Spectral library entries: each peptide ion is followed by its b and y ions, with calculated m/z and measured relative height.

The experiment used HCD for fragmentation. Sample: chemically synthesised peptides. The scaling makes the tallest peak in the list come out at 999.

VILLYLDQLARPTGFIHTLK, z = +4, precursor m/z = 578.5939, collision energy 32
147.1128 (I=55) "y1"
213.1598 (I=849) "b2"
260.1969 (I=46) "y2"
326.2438 (I=360) "b3"
361.2445 (I=89) "y3"
439.3279 (I=76) "b4"
494.6244 (I=16) "y13+++"
498.3035 (I=65) "y4"
507.2926 (I=29) "y9++"
532.9667 (I=16) "y14+++"
570.6614 (I=41) "y15+++"
585.3431 (I=110) "y10++"
602.3912 (I=43) "b5"
611.3875 (I=26) "y5"
620.8617 (I=337) "y11++"
625.0159 (I=167) "y16+++"
662.7106 (I=33) "y17+++"
677.4037 (I=312) "y12++"
700.4052 (I=30) "y18+++"
741.4330 (I=339) "y13++"
798.9465 (I=999) "y14++"
815.4774 (I=22) "y7"
855.4885 (I=817) "y15++"
937.0201 (I=954) "y16++"
993.5622 (I=167) "y17++"
1013.5778 (I=72) "y9"
1050.1042 (I=15) "y18++"

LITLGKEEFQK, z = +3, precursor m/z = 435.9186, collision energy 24
147.1128 (I=65) "y1"
227.1754 (I=149) "b2"
275.1714 (I=9) "y2"
404.7136 (I=10) "y6++"
422.2398 (I=14) "y3"
433.2243 (I=122) "y7++"
489.7664 (I=109) "y8++"
540.2902 (I=999) "y9++"
551.2824 (I=19) "y4"
596.8323 (I=168) "y10++"
680.3250 (I=28) "y5"
865.4414 (I=130) "y7"
978.5255 (I=12) "y8"

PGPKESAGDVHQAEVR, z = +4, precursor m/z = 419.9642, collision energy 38
155.0815 (I=415) "b2"
175.1190 (I=451) "y1"
255.1396 (I=77) "b5++"
274.1874 (I=829) "y2"
298.6556 (I=41) "b6++"
370.1959 (I=550) "y6++"
380.2292 (I=62) "b4"
403.2299 (I=150) "y3"
419.7301 (I=136) "y7++"
474.2671 (I=599) "y4"
477.2436 (I=34) "y8++"
505.7543 (I=207) "y9++"
538.2620 (I=39) "b11++"
541.2729 (I=66) "y10++"
584.7889 (I=72) "y11++"
596.3038 (I=43) "b6"
602.3256 (I=999) "y5"
713.3577 (I=41) "y13++"
739.3846 (I=413) "y6"
838.4530 (I=71) "y7"
839.3893 (I=92) "b9"
953.4799 (I=39) "y8"
1010.5014 (I=52) "y9"
1081.5385 (I=46) "y10"

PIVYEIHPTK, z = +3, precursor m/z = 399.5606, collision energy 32
147.1128 (I=209) "y1"
173.1103 (I=18) "y3++"
211.1441 (I=529) "b2"
241.6397 (I=118) "y4++"
248.1605 (I=242) "y2"
298.1818 (I=59) "y5++"
310.2125 (I=223) "b3"
345.2133 (I=999) "y3"
426.7343 (I=31) "b7++"
444.2347 (I=145) "y7++"
473.2758 (I=64) "b4"
475.2607 (I=13) "b8++"
482.2722 (I=231) "y4"
493.7689 (I=65) "y8++"
550.3110 (I=14) "y9++"
595.3562 (I=219) "y5"
602.3184 (I=160) "b5"
715.4025 (I=26) "b6"
724.3988 (I=355) "y6"
852.4614 (I=16) "b7"
887.4622 (I=570) "y7"
986.5306 (I=95) "y8"

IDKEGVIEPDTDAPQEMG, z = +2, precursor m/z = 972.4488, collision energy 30
207.0798 (I=112) "y2"
336.1224 (I=74) "y3"
357.2133 (I=75) "b3"
464.1810 (I=63) "y4"
561.2337 (I=999) "y5"
632.2708 (I=124) "y6"
642.3457 (I=338) "b6"
755.4298 (I=285) "b7"
869.4125 (I=106) "b16++"
884.4724 (I=485) "b8"
1060.4252 (I=389) "y10"
1312.6267 (I=77) "b12"
1383.6638 (I=325) "b13"

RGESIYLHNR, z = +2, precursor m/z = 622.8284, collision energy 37
175.1190 (I=999) "y1"
289.1619 (I=124) "y2"
343.1725 (I=180) "b3"
426.2208 (I=163) "y3"
430.2045 (I=69) "b4"
478.7511 (I=94) "b8++"
535.7725 (I=168) "b9++"
539.3049 (I=79) "y4"
543.2885 (I=63) "b5"
702.3682 (I=185) "y5"
706.3519 (I=261) "b6"
815.4523 (I=152) "y6"
819.4359 (I=668) "b7"
902.4843 (I=223) "y7"
956.4948 (I=182) "b8"
1031.5269 (I=129) "y8"
1070.5377 (I=228) "b9"
1088.5483 (I=415) "y9"

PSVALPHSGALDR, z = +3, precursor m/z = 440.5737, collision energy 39
175.1190 (I=698) "y1"
185.0921 (I=285) "b2"
266.1479 (I=115) "y5++"
284.1605 (I=116) "b3"
290.1459 (I=26) "y2"
355.1976 (I=225) "b4"
378.1934 (I=524) "y7++"
403.2299 (I=38) "y3"
426.7198 (I=266) "y8++"
468.2816 (I=95) "b5"
474.2671 (I=78) "y4"
531.2885 (I=328) "y5"
565.3344 (I=26) "b6"
618.3206 (I=999) "y6"
755.3795 (I=261) "y7"
852.4323 (I=845) "y8"
965.5163 (I=35) "y9"
1036.5535 (I=63) "y10"

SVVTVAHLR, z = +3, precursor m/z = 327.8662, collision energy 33
175.1190 (I=372) "y1"
187.1077 (I=164) "b2"
213.1346 (I=147) "y3++"
248.6532 (I=133) "y4++"
288.2030 (I=177) "y2"
298.1874 (I=102) "y5++"
348.7112 (I=52) "y6++"
425.2619 (I=313) "y3"
496.2990 (I=999) "y4"
595.3674 (I=583) "y5"
696.4152 (I=473) "y6"

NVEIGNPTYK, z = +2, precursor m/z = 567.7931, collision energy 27
147.1128 (I=16) "y1"
214.1186 (I=412) "b2"
310.1761 (I=24) "y2"
343.1612 (I=233) "b3"
411.2238 (I=11) "y3"
456.2453 (I=17) "b4"
508.2766 (I=191) "y4"
510.7717 (I=14) "y9++"
513.2667 (I=7) "b5"
622.3195 (I=44) "y5"
627.3097 (I=5) "b6"
679.3409 (I=426) "y6"
792.4250 (I=398) "y7"
921.4677 (I=999) "y8"
1020.5360 (I=12) "y9"

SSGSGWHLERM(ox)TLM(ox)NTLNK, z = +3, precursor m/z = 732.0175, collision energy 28
147.1128 (I=507) "y1"
175.0713 (I=546) "b2"
232.0928 (I=79) "b3"
261.1557 (I=973) "y2"
319.1248 (I=108) "b4"
374.2398 (I=99) "y3"
376.1463 (I=100) "b5"
549.2598 (I=237) "b10++"
562.2256 (I=198) "b6"
589.3304 (I=98) "y5"
627.3207 (I=223) "y10++"
673.3013 (I=117) "b12++"
691.8420 (I=508) "y11++"
699.2845 (I=320) "b7"
729.8433 (I=270) "b13++"
736.3658 (I=305) "y6"
748.3840 (I=521) "y12++"
803.3610 (I=251) "b14++"
812.3686 (I=259) "b8"
816.9135 (I=999) "y13++"
860.3825 (I=222) "b15++"
909.9531 (I=110) "y14++"
910.9064 (I=637) "b16++"
938.4639 (I=644) "y15++"
941.4112 (I=87) "b9"
967.4484 (I=461) "b17++"
981.9799 (I=111) "y16++"
1010.4906 (I=993) "y17++"
1024.4698 (I=442) "b18++"
1054.0066 (I=96) "y18++"

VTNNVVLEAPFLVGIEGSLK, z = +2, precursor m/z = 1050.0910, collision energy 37
147.1128 (I=98) "y1"
201.1234 (I=209) "b2"
260.1969 (I=115) "y2"
315.1663 (I=142) "b3"
347.2289 (I=90) "y3"
404.2504 (I=372) "y4"
429.2092 (I=975) "b4"
528.2776 (I=624) "b5"
533.2930 (I=493) "y5"
646.3770 (I=185) "y6"
703.3985 (I=999) "y7"
740.4301 (I=18) "b7"
802.4669 (I=377) "y8"
915.5510 (I=209) "y9"
1062.6194 (I=55) "y10"
1159.6721 (I=591) "y11"
1230.7092 (I=286) "y12"
1359.7518 (I=167) "y13"
1472.8359 (I=156) "y14"
1571.9043 (I=118) "y15"